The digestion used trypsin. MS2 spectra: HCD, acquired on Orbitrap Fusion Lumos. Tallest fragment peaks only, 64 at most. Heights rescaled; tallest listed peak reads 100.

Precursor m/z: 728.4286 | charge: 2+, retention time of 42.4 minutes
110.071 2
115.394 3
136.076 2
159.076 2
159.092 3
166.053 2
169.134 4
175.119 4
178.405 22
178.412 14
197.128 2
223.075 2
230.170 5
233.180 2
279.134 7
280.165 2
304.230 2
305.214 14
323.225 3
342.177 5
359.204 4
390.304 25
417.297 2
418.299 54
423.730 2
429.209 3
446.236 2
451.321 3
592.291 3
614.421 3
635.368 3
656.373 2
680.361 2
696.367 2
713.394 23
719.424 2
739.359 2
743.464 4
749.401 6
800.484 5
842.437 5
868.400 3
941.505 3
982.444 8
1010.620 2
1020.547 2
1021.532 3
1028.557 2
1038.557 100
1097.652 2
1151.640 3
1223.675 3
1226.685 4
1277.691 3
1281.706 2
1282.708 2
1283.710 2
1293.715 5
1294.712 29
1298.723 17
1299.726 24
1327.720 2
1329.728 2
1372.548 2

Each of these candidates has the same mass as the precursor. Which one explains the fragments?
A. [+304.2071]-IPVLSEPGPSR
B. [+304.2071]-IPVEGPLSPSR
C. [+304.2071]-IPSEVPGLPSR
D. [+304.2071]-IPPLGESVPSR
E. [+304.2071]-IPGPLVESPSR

B = [+304.2071]-IPVEGPLSPSR.

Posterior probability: 0.99
Ions assigned: 175.119 [y1] | 359.204 [y3] | 446.236 [y4] | 280.165 [y5^2] | 656.373 [y6] | 713.394 [y7] | 842.437 [y8] | 941.505 [y9] | 1038.557 [y10] | 418.299 [b1] | 614.421 [b3] | 743.464 [b4] | 800.484 [b5] | 1010.620 [b7] | 1097.652 [b8] | 342.177 [y3-NH3] | 429.209 [y4-NH3] | 696.367 [y7-NH3] | 1020.547 [y10-H2O] | 1021.532 [y10-NH3] | 390.304 [a1] | 719.424 [prec-H2O^2] | 169.134 [int(PV-CO)] | 197.128 [int(PV)] | 305.214 [intact tag]